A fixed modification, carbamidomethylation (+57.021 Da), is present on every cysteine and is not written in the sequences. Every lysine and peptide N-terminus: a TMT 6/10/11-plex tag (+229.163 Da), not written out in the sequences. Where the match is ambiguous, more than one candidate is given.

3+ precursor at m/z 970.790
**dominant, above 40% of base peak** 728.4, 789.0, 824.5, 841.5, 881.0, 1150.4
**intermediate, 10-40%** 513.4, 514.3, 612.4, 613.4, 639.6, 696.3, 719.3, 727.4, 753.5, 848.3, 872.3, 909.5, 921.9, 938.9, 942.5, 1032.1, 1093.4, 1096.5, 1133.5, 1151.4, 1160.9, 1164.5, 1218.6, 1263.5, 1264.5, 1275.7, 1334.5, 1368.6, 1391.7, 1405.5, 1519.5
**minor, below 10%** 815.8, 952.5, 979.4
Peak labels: no ion series assigned
Sequence: no confident match
Precursor neutral mass: 2909.348 Da

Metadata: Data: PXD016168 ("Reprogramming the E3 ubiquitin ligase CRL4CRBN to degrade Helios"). This one is from Homo sapiens. Recorded for this sample: run type: fraction series; strain: Jurkat; material: cells; health: T-cell acute lymphoblastic leukemia cell line; time: 4 hours; tmt channels: vehicle (DMSO) x3, ALV1 1 µM, ALV2 1 µM; fraction: 4. The protease here was trypsin. The peptide ions were fragmented by CID; the mass spectrometer was Orbitrap Fusion Lumos. The fragment scans are low resolution (about ±0.5 m/z).